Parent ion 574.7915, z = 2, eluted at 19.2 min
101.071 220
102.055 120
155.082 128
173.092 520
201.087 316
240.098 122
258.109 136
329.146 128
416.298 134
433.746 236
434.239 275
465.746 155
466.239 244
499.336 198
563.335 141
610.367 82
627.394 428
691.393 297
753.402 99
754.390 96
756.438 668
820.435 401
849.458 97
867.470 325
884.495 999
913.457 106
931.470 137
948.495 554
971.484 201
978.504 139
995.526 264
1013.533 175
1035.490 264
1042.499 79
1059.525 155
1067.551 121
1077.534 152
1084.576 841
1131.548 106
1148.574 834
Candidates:
#1 AEQEQM(+15.99)RKI: 0.98
Protein match: Serine/threonine-protein kinase LATS2 (LATS2, Q9NRM7) | Location: 639-647 | Organism: Homo sapiens | Measured neutral mass: 1147.568 Da
Ions assigned: y_7-CH4SO = 884.495; parent = 1148.574; y_6-CH4SO = 756.438; y_7 = 948.495; a_2 = 173.092; y_5-CH4SO = 627.394; y_6 = 820.435; b_2 = 201.087; y_5 = 691.393; y_7-NH3(2+) = 466.239; immonium Q = 101.071; y_4-CH4SO = 499.336; y_8-CH4SO = 1013.533; y_7-H2O(2+) = 465.746; y_8-H2O = 1059.525; y_8 = 1077.534; y_4 = 563.335; y_7-NH3 = 931.470; y_3 = 416.298; b_3 = 329.146; immonium E = 102.055

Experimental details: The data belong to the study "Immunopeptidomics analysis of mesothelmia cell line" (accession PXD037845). The biological material was derived from Homo sapiens. Proteolytic digestion was not part of the sample preparation. Instrument of acquisition: Orbitrap Fusion.